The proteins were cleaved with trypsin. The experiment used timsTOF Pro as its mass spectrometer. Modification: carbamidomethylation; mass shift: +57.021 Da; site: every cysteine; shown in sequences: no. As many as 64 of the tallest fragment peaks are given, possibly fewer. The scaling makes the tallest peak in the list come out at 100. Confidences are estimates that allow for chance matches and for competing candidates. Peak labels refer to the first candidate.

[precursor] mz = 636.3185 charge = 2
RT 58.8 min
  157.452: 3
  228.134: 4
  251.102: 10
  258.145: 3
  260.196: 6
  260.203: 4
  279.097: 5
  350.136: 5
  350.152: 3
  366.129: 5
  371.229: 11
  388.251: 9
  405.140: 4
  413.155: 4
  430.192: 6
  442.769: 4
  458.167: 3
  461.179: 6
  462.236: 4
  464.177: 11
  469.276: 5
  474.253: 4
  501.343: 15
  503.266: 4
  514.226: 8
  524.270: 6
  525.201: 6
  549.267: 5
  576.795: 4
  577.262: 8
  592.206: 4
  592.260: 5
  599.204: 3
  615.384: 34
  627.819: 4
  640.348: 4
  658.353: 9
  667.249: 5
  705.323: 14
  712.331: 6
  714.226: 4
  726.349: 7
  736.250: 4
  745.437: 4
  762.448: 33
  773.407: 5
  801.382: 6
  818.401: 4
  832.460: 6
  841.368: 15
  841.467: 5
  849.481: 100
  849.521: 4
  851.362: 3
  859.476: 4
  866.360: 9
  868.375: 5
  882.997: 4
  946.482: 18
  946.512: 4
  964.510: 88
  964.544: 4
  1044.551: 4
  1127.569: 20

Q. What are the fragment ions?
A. 228.134 [int(NI)]; 251.102 [int(SY)]; 260.196 [y(2)]; 279.097 [int(YD)]; 350.136 [int(DSF)]; 366.129 [int(SYD)]; 371.229 [y(3)-NH3]; 388.251 [y(3)]; 405.140 [b(4)-H2O]; 462.236 [int(SFNI)]; 464.177 [int(DSFN)]; 469.276 [int(NIQL)]; 474.253 [y(8)-NH3^2]; 501.343 [y(4)]; 615.384 [y(5)]; 762.448 [y(6)]; 832.460 [y(7)-NH3]; 849.481 [y(7)]; 866.360 [b(8)-H2O]; 946.512 [y(8)-H2O]; 964.510 [y(8)]; 1127.569 [y(9)]

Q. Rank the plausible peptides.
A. GSYDSFNIQLK (prob. 99%)

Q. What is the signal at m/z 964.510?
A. At m/z 964.510: y(8), corresponding to the last 8 residues (DSFNIQLK), charge 1+.